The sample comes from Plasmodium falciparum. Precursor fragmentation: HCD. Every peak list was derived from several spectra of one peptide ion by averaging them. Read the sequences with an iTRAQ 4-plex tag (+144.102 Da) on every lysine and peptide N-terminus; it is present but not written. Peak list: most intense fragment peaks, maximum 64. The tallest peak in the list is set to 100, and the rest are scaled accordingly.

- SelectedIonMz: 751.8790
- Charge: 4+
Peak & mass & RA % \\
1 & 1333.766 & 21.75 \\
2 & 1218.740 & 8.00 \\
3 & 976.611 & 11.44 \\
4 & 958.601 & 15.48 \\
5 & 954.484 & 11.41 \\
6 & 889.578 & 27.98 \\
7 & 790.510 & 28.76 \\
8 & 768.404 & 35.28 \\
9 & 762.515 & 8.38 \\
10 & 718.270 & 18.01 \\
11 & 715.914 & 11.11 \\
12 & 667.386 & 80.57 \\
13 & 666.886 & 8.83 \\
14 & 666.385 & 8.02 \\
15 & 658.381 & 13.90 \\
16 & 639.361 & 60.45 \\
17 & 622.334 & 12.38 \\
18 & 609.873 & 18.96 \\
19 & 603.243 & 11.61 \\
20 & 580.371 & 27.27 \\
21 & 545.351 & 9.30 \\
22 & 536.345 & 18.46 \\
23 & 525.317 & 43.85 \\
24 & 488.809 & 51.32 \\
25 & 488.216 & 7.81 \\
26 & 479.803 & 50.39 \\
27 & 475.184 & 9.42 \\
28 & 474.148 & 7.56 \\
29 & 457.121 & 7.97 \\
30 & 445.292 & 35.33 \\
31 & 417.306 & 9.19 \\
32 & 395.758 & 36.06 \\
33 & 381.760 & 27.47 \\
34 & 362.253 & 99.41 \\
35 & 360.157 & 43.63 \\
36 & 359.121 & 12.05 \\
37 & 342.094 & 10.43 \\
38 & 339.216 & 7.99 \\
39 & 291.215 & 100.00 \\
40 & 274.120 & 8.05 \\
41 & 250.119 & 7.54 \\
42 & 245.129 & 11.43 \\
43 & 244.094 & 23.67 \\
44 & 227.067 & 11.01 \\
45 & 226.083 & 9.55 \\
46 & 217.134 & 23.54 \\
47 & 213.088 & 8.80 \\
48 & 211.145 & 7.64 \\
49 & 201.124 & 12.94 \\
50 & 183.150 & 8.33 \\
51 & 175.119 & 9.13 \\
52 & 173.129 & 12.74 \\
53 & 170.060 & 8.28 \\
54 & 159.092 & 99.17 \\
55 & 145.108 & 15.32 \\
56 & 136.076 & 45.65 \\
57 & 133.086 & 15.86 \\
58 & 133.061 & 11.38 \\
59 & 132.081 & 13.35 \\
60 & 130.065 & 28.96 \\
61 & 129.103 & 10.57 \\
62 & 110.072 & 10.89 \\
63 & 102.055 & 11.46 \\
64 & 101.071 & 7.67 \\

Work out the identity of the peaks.
291.215 y1 +K; 362.253 y2 +A; 525.317 y3 +Y; 639.361 y4 +N; 768.404 y5 +E; 954.484 y6 +W; 417.306 b1 +K; 580.371 b2 +Y; 339.216 b3++ +P; 790.510 b4 +I; 395.758 b4++; 889.578 b5 +V; 445.292 b5++; 976.611 b6 +S; 488.809 b6++; 545.351 b7++ +I; 1218.740 b8 +E; 609.873 b8++; 1333.766 b9 +D; 667.386 b9++; 715.914 b10++ +P; 622.334 y4-NH3; 958.601 b6-H2O; 479.803 b6-H2O++; 536.345 b7-H2O++; 658.381 b9-H2O++; 762.515 a4; 173.129 int. SI-CO; 183.150 int. PI-CO; 201.124 int. SI; 211.145 int. PI; 213.088 int. DP; 217.134 int. PF-CO; 244.094 int. DQ; 245.129 int. PF; 359.121 int. DQD; 360.157 int. DPF; 474.148 int. DQDD; 475.184 int. DPFD; 488.216 int. PFDQ; 603.243 int. PFDQD; 718.270 int. PFDQDD; 101.071 imm Q; 102.055 imm E; 136.076 imm Y; 159.092 imm W; 145.108 whole tag

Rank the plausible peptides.
KYPIVSIEDPFDQDDWENYAK
Reliability: high